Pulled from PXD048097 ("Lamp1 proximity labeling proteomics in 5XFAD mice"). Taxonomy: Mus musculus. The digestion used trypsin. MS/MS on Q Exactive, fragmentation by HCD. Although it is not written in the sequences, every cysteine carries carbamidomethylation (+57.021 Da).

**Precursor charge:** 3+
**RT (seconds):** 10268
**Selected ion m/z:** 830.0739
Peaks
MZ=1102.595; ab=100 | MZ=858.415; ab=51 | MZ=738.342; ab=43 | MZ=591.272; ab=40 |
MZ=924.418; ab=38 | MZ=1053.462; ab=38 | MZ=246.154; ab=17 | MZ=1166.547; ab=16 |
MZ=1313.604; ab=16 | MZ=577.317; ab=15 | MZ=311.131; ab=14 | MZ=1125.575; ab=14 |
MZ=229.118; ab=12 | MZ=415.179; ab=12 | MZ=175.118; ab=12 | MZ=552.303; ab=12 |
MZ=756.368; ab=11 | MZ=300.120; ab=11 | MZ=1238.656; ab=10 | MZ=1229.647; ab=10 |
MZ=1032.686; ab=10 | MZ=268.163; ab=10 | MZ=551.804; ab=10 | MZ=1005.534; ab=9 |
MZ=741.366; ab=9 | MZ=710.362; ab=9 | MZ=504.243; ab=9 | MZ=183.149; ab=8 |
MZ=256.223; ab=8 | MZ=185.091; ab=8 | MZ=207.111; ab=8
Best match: EAQGEILYSALFLEWFSEEAR - secure
Mods: none
Calculated mass: 2487.1958 Da
Precursor mass error: +1.6 ppm
Bond coverage: 10 of 20
Protein match: Succinate-semialdehyde dehydrogenase, mitochondrial (Aldh5a1, Q8BWF0)
Observed mass: 2487.200 Da
Fragment assignments:
y1 175.118
y2 246.154
b3-H2O 311.131
y4 504.243
y5 591.272
y6 738.342
b7 741.366
y7 924.418
y8 1053.462
y9 1166.547
y10 1313.604